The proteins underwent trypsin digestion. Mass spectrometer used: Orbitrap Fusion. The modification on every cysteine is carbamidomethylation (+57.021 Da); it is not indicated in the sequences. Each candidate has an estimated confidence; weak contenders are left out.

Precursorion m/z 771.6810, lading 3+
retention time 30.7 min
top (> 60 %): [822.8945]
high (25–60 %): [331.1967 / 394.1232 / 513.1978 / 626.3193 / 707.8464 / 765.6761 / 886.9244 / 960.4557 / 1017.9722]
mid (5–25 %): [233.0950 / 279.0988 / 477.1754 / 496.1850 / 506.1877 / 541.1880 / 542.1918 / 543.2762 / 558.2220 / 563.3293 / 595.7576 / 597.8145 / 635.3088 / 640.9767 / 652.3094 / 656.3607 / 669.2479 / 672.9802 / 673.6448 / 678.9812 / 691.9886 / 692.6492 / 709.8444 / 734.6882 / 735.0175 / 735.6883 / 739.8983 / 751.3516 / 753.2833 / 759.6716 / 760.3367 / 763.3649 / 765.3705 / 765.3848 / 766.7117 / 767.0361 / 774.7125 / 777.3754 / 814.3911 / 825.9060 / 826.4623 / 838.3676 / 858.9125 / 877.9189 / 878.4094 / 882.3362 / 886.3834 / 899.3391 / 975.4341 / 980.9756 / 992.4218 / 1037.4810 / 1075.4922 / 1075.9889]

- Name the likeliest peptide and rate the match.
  {"YDDFQTEYGSGSHGILPDPSK": 0.99}

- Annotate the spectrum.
  y3	331.1967
y5	543.2762
y6	656.3607
y8	826.4623
y12++	597.8145
y13++	626.3193
y14++	707.8464
y16++	822.8945
y17++	886.9244
y18++	960.4557
y19++	1017.9722
y19+++	678.9812
y20++	1075.4922
b2	279.0988
b3	394.1232
b4	541.1880
b5	669.2479
b7	899.3391
y15-H2O++	763.3649
y17-H2O++	877.9189
y17-NH3++	878.4094
a4	513.1978
precursor-H2O+++	765.6761
int DDFQ	506.1877
y20++ isotope	1075.9889